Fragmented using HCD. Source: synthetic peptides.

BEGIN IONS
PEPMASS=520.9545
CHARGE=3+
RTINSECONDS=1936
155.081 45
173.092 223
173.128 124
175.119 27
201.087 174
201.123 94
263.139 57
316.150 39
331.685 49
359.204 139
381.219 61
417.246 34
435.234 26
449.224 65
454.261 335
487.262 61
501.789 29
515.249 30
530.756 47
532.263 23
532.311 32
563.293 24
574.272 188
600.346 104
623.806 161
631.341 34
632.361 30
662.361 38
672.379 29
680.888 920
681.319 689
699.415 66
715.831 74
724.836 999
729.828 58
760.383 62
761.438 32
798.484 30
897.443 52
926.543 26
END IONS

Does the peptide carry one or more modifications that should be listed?
No, none to report.

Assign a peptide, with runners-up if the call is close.
AEPSLHQVVLQPSR [confident, 99%]

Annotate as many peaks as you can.
175.119 is y1; 359.204 is y3; 487.262 is y4; 600.346 is y5; 699.415 is y6; 798.484 is y7; 926.543 is y8; 632.361 is y11(2+); 680.888 is y12(2+); 454.261 is y12(3+); 201.087 is b2; 672.379 is y12-17(2+); 173.092 is a2; 435.234 is int. PSLH; 563.293 is int. PSLHQ; 662.361 is int. PSLHQV